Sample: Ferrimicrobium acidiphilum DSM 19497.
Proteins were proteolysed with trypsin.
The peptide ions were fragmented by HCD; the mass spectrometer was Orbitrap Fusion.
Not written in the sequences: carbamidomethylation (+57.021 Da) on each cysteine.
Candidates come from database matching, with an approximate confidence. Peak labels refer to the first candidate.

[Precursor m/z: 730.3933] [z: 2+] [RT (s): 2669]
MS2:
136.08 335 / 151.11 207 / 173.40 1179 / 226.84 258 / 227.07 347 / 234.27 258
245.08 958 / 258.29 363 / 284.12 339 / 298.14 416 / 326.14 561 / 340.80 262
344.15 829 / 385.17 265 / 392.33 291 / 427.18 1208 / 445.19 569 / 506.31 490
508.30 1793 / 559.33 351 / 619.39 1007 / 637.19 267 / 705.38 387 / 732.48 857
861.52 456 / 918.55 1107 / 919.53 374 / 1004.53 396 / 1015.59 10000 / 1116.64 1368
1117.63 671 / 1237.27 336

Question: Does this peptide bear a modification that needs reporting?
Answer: No modifications to list.

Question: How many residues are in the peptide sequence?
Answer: Peptide length = 13 residues.

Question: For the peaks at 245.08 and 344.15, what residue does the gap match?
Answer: Subtraction gives 99.07, which matches the residue mass of valine (V) (99.07).

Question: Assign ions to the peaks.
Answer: 227.07 = b2-18; 245.08 = b2; 284.12 = internal PGE; 326.14 = b3-18; 344.15 = b3; 385.17 = internal TPGE; 427.18 = b4-18; 445.19 = b4; 506.31 = y4; 508.30 = y9^2; 619.39 = y5; 732.48 = y6; 861.52 = y7; 918.55 = y8; 1015.59 = y9; 1116.64 = y10

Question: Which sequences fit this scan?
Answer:
#1 EDVTPGEIIAFLR (prob. 99%)

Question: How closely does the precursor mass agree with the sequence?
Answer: Calculation gives m/z 730.3932, hence an error of +0.1 ppm.

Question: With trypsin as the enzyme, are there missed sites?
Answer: None present.